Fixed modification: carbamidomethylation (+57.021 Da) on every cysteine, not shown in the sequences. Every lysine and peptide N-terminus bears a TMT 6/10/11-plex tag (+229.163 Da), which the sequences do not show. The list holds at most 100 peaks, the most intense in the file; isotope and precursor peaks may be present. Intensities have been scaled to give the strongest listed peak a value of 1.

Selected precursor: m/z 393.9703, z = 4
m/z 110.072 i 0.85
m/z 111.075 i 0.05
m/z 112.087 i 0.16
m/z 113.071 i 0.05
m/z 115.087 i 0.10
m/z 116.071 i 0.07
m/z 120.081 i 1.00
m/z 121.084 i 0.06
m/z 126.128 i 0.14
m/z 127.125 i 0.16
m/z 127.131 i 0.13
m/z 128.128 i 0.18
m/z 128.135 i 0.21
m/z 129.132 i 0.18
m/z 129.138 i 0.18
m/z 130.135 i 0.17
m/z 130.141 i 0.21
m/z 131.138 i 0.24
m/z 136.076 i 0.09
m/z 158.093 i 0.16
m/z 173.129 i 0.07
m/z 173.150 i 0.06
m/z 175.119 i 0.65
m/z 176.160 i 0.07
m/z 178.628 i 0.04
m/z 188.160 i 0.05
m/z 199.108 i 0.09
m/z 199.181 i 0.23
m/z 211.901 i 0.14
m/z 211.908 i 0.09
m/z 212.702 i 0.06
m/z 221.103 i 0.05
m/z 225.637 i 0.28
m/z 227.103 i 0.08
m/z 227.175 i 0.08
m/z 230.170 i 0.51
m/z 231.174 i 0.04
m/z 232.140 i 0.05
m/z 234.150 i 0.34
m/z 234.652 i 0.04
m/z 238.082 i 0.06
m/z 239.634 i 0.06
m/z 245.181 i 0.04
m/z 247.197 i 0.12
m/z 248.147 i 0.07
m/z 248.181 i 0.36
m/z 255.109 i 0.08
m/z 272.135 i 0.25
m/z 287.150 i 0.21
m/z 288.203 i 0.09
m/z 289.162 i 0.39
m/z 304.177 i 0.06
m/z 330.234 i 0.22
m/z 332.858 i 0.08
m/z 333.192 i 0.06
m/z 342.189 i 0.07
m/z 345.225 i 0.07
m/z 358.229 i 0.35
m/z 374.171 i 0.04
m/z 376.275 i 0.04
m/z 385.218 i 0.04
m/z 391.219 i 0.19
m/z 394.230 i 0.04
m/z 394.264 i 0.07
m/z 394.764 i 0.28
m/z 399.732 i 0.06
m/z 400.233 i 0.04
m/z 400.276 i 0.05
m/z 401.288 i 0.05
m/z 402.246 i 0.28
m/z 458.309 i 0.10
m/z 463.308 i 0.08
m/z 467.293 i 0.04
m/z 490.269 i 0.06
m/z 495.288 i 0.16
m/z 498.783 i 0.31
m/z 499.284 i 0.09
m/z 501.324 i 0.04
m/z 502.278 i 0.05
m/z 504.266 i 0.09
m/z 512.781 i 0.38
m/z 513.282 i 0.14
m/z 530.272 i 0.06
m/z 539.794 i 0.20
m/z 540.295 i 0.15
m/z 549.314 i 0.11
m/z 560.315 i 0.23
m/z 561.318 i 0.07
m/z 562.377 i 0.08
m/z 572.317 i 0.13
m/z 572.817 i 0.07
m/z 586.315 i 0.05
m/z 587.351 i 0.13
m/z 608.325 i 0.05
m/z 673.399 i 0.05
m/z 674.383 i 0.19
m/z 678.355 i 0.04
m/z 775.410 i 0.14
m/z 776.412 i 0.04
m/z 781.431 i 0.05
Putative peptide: QHFRPEFLNR
Probability: 0.99
Calculated monoisotopic mass: 1571.8524 Da
Explained intensity: 62%
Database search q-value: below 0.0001
Protein's organism: Synechococcus elongatus
Ion assignments:
110.07: imm(H)
111.08: imm(H) isotope
112.09: imm(R-NH3)
120.08: imm(F)
121.08: imm(F) isotope
126.13: tag reporter
127.13: tag reporter
127.13: tag reporter
128.13: tag reporter
128.14: tag reporter
129.13: tag reporter
129.14: tag reporter
130.14: tag reporter
130.14: tag reporter
131.14: tag reporter
158.09: y1-NH3+
175.12: y1+
199.11: int PE-CO
227.10: int PE
230.17: intact tag
231.17: intact tag isotope
239.63: b2-NH3++
248.15: b2++
272.14: y2-NH3+
289.16: y2+
304.18: int FR
330.23: a1+
342.19: b6+++
358.23: b1+
374.17: int PEF
385.22: y3-NH3+
399.73: b4++
400.23: b4++ isotope
402.25: y3+
467.29: a2+
495.29: b2+
504.27: b6-NH3++
512.78: b6++
513.28: b6++ isotope
530.27: int FRPE
539.79: y8++
540.30: y8++ isotope
549.31: y4+
586.32: b7++
608.33: y9++
678.36: y5+
775.41: y6+
776.41: y6+ isotope
781.43: b4-NH3+

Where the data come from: Organism of origin: Synechococcus elongatus PCC 7942 = FACHB-805. Digested with trypsin. Mass spectrometer used: Q Exactive HF.